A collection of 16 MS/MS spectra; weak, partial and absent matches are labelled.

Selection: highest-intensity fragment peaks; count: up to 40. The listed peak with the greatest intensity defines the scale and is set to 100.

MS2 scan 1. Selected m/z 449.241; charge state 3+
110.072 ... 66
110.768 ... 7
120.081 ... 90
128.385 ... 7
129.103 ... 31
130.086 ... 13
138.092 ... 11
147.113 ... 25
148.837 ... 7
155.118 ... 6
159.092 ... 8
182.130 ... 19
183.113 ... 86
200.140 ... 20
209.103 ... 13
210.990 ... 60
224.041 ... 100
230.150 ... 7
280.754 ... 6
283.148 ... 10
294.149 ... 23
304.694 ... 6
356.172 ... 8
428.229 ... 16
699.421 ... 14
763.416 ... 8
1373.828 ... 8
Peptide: no confident match

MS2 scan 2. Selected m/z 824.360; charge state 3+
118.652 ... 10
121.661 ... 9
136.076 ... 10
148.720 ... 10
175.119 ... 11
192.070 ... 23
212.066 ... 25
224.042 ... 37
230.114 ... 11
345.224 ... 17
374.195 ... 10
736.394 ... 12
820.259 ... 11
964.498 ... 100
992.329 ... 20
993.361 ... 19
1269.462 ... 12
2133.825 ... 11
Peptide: unknown

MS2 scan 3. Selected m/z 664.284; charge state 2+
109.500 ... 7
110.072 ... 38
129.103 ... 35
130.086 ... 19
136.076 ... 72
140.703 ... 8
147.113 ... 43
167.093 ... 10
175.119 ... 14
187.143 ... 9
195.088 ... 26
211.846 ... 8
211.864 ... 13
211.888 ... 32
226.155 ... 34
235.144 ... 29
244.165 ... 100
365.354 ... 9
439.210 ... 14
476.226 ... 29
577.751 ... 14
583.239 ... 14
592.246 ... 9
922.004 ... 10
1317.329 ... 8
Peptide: unknown

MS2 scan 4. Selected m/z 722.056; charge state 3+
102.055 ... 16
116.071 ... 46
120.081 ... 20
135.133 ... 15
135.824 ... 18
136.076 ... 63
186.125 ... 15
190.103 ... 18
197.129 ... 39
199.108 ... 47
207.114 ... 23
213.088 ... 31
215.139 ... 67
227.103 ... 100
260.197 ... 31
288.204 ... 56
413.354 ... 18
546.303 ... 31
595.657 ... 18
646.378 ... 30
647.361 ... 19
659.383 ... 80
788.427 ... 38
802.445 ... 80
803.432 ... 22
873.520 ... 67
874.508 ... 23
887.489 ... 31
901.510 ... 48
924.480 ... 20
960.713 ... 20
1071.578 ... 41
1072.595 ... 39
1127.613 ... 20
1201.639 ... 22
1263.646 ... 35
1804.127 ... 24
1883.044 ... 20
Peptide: no peptide assigned

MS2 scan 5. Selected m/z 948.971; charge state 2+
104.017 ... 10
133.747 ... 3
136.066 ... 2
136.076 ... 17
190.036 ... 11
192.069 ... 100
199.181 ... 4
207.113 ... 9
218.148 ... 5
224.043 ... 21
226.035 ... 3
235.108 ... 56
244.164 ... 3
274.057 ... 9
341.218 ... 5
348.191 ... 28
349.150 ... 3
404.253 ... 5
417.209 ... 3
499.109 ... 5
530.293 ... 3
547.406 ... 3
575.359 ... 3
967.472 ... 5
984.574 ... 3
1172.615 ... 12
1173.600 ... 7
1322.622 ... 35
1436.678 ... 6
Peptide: no peptide assigned

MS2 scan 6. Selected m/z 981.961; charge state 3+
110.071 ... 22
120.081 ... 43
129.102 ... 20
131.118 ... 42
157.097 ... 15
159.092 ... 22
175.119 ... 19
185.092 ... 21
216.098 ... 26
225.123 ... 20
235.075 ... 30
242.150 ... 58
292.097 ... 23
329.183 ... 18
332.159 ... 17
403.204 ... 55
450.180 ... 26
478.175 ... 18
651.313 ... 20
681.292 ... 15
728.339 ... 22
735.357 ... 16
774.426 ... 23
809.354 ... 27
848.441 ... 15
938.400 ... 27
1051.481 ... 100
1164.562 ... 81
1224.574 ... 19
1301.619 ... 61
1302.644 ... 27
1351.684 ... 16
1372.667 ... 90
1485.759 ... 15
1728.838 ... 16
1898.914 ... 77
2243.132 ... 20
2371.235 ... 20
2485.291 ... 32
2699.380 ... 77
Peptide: no reliable match

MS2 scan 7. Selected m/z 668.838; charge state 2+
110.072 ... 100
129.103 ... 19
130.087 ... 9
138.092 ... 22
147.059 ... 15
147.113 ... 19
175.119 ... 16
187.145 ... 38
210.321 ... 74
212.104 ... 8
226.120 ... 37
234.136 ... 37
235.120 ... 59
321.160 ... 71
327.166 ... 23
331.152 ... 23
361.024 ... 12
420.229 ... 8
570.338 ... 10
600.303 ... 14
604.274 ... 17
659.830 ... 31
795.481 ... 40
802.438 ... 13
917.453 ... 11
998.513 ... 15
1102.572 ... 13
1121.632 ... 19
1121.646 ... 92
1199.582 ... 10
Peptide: no reliable match

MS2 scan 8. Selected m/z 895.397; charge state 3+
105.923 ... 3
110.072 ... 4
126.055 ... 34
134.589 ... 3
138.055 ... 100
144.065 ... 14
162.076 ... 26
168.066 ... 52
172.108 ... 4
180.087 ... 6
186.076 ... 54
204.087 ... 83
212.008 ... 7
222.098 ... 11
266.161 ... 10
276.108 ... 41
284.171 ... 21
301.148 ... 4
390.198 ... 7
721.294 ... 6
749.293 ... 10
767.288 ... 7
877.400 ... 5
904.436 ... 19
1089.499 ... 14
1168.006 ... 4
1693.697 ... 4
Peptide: unidentified

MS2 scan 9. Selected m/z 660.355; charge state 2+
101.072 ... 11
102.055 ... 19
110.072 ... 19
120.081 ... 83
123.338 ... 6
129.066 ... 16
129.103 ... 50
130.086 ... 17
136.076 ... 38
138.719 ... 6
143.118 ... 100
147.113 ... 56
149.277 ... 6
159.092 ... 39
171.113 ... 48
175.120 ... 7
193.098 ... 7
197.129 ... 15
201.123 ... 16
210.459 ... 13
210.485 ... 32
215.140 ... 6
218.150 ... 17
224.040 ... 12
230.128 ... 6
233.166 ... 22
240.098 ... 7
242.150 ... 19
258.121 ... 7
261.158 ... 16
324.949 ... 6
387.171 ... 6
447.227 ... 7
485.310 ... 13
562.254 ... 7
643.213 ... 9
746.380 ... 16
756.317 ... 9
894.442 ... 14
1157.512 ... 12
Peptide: unassigned

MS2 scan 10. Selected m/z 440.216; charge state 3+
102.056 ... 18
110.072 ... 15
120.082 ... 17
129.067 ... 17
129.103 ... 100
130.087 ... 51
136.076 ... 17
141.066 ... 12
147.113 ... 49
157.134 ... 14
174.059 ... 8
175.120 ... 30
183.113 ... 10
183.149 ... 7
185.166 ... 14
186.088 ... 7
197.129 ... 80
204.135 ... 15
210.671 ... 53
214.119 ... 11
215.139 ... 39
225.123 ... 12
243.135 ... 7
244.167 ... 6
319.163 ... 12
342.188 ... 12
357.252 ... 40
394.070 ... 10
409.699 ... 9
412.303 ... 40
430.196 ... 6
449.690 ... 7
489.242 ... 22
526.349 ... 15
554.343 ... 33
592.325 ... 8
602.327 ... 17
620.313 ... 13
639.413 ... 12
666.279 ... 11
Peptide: none found

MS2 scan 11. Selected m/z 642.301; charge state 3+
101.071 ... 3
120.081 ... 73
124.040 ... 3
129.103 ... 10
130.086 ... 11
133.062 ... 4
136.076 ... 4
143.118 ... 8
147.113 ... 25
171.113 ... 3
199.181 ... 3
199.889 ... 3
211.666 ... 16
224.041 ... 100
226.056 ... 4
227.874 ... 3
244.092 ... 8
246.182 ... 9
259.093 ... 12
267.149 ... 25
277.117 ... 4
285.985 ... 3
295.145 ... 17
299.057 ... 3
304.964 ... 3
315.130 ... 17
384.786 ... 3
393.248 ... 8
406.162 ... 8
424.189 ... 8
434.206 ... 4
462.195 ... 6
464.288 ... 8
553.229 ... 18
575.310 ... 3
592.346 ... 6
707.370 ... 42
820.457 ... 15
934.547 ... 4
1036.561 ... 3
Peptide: unassigned

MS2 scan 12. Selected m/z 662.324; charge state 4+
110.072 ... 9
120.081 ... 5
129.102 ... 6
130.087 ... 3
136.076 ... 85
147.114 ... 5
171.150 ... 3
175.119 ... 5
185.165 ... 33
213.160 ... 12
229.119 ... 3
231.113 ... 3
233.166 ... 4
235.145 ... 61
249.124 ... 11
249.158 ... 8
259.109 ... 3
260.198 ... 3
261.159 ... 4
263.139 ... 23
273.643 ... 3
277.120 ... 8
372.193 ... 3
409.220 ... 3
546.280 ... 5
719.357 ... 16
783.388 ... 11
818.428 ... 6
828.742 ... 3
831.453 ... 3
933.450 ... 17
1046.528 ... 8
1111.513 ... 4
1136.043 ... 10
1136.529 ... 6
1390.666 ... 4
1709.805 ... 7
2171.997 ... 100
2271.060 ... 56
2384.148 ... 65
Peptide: unknown

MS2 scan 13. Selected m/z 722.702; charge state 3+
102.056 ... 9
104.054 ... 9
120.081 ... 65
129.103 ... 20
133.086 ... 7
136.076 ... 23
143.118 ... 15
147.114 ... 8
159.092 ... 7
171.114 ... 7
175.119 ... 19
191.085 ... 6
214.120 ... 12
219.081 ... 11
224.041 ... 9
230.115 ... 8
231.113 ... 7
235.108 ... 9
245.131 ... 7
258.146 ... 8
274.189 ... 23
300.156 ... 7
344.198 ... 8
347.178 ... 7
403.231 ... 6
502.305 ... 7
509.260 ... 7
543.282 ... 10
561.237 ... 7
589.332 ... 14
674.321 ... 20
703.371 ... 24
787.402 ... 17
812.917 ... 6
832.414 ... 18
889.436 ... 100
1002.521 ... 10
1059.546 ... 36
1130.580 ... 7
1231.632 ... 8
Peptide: no confident match

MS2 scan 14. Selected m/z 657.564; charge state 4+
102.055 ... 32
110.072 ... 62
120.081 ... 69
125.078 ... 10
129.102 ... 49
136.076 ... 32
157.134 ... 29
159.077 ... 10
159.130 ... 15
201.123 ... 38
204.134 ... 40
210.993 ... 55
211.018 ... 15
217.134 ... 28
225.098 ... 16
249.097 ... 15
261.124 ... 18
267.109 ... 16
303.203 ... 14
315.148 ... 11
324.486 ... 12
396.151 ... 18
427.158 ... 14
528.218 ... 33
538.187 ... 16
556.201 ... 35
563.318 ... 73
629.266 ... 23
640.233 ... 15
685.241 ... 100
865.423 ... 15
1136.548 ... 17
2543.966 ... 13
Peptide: LSSDPELIDDYKNANETIAEFDK, probability 40% / other, probability 60%
Peak identities: 102.055 imm(E) | 120.081 imm(F) | 129.102 y1-18 | 136.076 imm(Y) | 201.123 b2 | 629.266 b6

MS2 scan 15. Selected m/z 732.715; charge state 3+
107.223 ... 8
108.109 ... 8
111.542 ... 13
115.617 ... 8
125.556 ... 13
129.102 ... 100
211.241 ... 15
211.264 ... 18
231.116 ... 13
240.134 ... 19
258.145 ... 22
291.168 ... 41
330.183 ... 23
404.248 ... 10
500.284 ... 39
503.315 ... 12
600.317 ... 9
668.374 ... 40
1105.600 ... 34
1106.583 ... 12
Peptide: no confident match

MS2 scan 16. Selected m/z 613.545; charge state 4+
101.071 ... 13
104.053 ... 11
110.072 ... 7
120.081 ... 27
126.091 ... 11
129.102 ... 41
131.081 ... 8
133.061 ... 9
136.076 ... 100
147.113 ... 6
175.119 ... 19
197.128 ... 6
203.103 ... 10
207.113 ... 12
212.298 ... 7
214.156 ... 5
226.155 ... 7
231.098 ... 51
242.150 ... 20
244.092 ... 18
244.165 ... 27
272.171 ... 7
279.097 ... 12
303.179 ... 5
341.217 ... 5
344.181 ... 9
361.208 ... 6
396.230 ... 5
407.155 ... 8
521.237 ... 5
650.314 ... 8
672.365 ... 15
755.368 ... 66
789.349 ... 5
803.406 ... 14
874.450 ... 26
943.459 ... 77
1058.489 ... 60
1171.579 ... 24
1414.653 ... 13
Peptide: no reliable match

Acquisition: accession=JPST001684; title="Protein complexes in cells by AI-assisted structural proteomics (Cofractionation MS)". This one is from Bacillus subtilis subsp. subtilis str. 168. The peptides come from proteins digested with trypsin. Instrument for these spectra: Q Exactive.